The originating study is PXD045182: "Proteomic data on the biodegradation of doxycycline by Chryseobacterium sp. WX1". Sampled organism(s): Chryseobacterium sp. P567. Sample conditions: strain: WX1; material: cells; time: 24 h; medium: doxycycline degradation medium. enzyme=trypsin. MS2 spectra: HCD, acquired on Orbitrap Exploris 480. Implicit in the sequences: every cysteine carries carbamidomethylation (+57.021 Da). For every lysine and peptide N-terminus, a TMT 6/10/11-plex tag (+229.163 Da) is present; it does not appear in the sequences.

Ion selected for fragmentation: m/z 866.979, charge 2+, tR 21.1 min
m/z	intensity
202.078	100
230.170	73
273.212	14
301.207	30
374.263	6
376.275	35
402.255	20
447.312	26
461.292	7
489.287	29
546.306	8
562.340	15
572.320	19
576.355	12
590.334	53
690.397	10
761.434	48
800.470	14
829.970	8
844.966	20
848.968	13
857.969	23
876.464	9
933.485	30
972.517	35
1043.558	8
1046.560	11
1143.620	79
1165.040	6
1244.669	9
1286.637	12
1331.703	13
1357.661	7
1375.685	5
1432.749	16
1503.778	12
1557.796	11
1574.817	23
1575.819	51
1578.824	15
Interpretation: ATSTPIGDANEAK - very strong, 99%
Chemical formula: C68[13C]8H127N17[15N]2O26
Matched intensity: 68%
Bonds covered: 12 of 12
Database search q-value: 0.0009
Residues the ladder does not order: none
Identified fragments:
202.078	100	unknown
230.170	73	tag ion
273.212	14	a1
301.207	30	b1
374.263	6	a2
376.275	35	y1
402.255	20	b2
447.312	26	y2
461.292	7	a3
489.287	29	b3
546.306	8	unknown
562.340	15	a4
572.320	19	unknown
576.355	12	y3
590.334	53	b4
690.397	10	y4
761.434	48	y5
800.470	14	b6
829.970	8	unknown
844.966	20	unknown
848.968	13	unknown
857.969	23	precursor-18^2
876.464	9	y6
933.485	30	y7
972.517	35	b8
1043.558	8	b9
1046.560	11	y8
1143.620	79	y9
1165.040	6	unknown
1244.669	9	y10
1286.637	12	b11
1331.703	13	y11
1357.661	7	unknown
1375.685	5	unknown
1432.749	16	y12
1503.778	12	unknown
1557.796	11	unknown
1574.817	23	unknown
1575.819	51	unknown
1578.824	15	unknown